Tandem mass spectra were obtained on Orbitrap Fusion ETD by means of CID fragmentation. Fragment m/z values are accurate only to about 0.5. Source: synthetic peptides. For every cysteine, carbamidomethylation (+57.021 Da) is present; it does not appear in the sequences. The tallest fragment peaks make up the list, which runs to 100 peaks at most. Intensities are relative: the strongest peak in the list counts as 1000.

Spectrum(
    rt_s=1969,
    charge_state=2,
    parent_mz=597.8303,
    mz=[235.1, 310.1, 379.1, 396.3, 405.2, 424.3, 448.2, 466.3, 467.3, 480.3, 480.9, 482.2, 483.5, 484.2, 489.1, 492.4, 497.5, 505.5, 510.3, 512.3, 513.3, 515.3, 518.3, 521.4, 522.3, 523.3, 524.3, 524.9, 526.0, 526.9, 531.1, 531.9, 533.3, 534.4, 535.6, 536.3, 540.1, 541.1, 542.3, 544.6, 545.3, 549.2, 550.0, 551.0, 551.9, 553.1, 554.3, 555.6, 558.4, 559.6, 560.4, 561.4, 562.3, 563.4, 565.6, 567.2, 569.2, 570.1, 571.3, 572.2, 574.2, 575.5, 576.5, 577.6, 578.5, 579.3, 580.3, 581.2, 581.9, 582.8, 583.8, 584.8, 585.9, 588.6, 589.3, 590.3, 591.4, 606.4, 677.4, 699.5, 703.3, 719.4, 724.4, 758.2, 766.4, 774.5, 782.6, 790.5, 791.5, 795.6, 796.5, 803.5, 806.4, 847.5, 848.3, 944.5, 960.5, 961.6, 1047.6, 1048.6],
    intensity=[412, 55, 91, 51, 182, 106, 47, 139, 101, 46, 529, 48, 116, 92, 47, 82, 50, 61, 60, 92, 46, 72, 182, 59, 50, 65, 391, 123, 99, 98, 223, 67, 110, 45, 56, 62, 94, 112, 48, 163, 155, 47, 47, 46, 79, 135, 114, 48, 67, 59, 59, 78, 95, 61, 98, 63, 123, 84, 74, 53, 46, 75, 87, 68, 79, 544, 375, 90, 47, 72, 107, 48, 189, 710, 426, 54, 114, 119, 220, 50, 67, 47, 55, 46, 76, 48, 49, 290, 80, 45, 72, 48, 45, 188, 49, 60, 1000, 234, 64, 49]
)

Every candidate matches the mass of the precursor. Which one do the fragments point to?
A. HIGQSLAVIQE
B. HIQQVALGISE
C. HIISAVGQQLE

HIQQVALGISE, choice B. Matched fragment ions of the b and y series: 6 for A, 15 for B and 6 for C.

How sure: confident
Ions assigned:
ion	m/z
y2	235.1
b3	379.1
y4	405.2
b9++	480.9
y5	518.3
b10++	524.3
parent-H2O++	588.6
y6	589.3
y6 isotope	590.3
b5	606.4
b6	677.4
b7	790.5
b7 isotope	791.5
b8	847.5
b8 isotope	848.3
y9	944.5
b9	960.5
b9 isotope	961.6
b10	1047.6
b10 isotope	1048.6